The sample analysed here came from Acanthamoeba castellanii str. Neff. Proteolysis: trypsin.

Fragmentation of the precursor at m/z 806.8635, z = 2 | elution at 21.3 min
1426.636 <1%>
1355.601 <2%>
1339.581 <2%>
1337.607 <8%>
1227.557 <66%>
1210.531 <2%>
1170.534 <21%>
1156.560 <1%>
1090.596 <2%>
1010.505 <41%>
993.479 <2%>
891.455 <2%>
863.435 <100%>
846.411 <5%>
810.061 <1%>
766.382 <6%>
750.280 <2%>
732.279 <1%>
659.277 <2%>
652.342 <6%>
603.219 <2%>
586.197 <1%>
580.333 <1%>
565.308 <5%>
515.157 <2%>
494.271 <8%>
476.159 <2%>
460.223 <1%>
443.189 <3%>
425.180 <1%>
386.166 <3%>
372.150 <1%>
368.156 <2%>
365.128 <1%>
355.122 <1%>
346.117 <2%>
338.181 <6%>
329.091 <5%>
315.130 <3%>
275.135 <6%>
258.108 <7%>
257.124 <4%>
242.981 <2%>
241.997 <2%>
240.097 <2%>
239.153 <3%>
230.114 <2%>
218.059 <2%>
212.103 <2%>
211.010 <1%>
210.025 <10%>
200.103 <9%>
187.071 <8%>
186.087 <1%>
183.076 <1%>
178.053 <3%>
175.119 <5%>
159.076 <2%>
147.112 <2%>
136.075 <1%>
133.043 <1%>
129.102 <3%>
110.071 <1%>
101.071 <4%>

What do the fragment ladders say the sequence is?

With a charge of 2+, the precursor at m/z 806.8635 amounts to 1611.712 Da as a neutral molecule.

In the y series, reading runs from the C-terminus and begins at water plus a proton (19.018):
y1 175.119: +156.101 = R
y2 338.181: +163.062 = Y
y? 494.271: +156.090 = tentatively R, or G + V, order unknown
y? 565.308: +71.037 = A
y? 652.342: +87.034 = S
y? 766.382: +114.040 = N
y? 863.435: +97.053 = P
y? 1010.505: +147.070 = F
y? 1170.534: +160.029 = C(+57.02)
y? 1227.557: +57.023 = G
y? 1355.601: +128.044 = Q
Intact peptide (MH+) less the final y ion: 257.12 = tentatively A + W, or E + K, or E + Q, order unknown

b ladder (N-terminus first), start = proton (1.007):
b? 187.071: +186.064 = tentatively W, or A + D, or E + G, order unknown
b? 258.108: +71.037 = A
b? 386.166: +128.058 = Q
b? 443.189: +57.023 = G
b? 603.219: +160.030 = C(+57.02)
b? 750.280: +147.061 = F

What the steps support is [186.064 Da]AQGC[+57.0215]FPNSA[156.090 Da]YR; they leave the rest open.

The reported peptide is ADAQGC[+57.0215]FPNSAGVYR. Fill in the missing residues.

186.064 = AD (calculated 186.064)
156.090 = GV (calculated 156.090)
Peptide mass: 1611.710 Da (calculated).

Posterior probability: 99%
Assignments:
| m/z | ion |
|---|---|
| 101.07 | imm Q |
| 133.04 | imm C(cam) |
| 136.08 | imm Y |
| 159.08 | a2 |
| 175.12 | y1 |
| 186.09 | int QG |
| 187.07 | b2 |
| 200.10 | int AQ |
| 212.10 | int PN |
| 218.06 | int GC[+57.0215] |
| 230.11 | a3 |
| 240.10 | b3-H2O |
| 257.12 | int AQG |
| 258.11 | b3 |
| 315.13 | int DAQ |
| 338.18 | y2 |
| 346.12 | int QGC[+57.0215] |
| 365.13 | int GC[+57.0215]F |
| 368.16 | b4-H2O |
| 372.15 | int DAQG |
| 386.17 | b4 |
| 425.18 | b5-H2O |
| 443.19 | b5 |
| 494.27 | y4 |
| 565.31 | y5 |
| 586.20 | b6-NH3 |
| 603.22 | b6 |
| 652.34 | y6 |
| 732.28 | b7-H2O |
| 750.28 | b7 |
| 766.38 | y7 |
| 846.41 | y8-NH3 |
| 863.44 | y8 |
| 993.48 | y9-NH3 |
| 1010.51 | y9 |
| 1170.53 | y10 |
| 1210.53 | y11-NH3 |
| 1227.56 | y11 |
| 1337.61 | y12-H2O |
| 1355.60 | y12 |